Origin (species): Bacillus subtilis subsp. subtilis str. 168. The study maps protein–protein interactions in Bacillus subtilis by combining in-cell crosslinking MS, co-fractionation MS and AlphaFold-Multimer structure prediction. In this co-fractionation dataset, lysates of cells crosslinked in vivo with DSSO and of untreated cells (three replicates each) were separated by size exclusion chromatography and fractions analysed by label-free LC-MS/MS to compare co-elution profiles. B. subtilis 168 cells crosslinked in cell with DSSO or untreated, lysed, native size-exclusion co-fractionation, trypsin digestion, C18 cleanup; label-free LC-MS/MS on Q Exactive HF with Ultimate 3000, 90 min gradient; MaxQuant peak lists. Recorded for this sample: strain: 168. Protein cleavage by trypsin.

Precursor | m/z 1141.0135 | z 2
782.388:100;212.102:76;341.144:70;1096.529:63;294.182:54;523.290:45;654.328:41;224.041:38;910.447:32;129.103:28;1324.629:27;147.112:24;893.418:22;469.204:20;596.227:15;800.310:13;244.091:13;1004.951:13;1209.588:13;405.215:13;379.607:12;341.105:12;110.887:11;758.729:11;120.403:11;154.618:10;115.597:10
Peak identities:
y1 147.112
y2 294.182
y4 523.290
y5 654.328
y7 782.388
y8 910.447
y9 1096.529
y10 1209.588
y11 1324.629
y17++ 1004.951
y1-H2O 129.103
y3-NH3 405.215
y8-NH3 893.418
b6-NH3 596.227
NP internal 212.102
NE internal 244.091
PNE internal 341.144
PNEQ internal 469.204
Candidate: SANPNEQTDDLWQGAMTQFK [firm, 99%]
Mods: none; Chemical formula: C97H145N27O35S; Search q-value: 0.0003; Source protein: 5-amino-6-(5-phospho-D-ribitylamino)uracil phosphatase YwtE (ywtE, P96741); Protein's organism: Bacillus subtilis; Observed mass: 2280.012 Da; Residues whose order the peaks leave open: S1-N3, P4-D9, G14-A15, T17-Q18